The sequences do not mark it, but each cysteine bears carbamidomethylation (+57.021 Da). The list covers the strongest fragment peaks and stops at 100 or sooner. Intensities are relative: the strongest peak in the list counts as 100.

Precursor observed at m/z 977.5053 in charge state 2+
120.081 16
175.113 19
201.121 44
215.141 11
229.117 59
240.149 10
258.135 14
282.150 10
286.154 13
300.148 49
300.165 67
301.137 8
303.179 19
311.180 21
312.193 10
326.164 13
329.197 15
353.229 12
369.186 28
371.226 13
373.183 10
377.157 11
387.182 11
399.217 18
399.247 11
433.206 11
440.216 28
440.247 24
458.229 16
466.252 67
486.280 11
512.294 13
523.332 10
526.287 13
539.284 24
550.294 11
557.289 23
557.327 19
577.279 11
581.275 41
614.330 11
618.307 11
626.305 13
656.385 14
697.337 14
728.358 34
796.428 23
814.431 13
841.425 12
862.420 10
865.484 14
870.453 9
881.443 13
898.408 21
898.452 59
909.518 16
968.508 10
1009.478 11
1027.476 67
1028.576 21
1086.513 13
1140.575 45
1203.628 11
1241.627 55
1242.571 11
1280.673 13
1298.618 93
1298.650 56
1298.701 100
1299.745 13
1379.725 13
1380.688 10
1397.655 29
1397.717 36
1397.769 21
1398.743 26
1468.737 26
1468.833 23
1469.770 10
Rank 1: DIAVSAVGTIEGLFDYQR (0.99)
Mods: none; Calculated mass: 1952.9844 Da; Matched intensity: 39%; Backbone bonds with an ion: 12 of 17; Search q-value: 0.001; Observed mass: 1952.996 Da
Fragment annotation:
120.081 → imm(F)
201.121 → a2
229.117 → b2
282.150 → b3-H2O
286.154 → y2-NH3
303.179 → y2
399.217 → b4
539.284 → b6-H2O
557.289 → b6
581.275 → y4
796.428 → b9-H2O
814.431 → b9
841.425 → y6
898.452 → y7
909.518 → b10-H2O
968.508 → precursor-H2O++
1009.478 → y8-H2O
1027.476 → y8
1140.575 → y9
1241.627 → y10
1298.650 → y11
1380.688 → y12-NH3
1397.717 → y12
1468.737 → y13

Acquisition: Proteins were proteolysed with trypsin.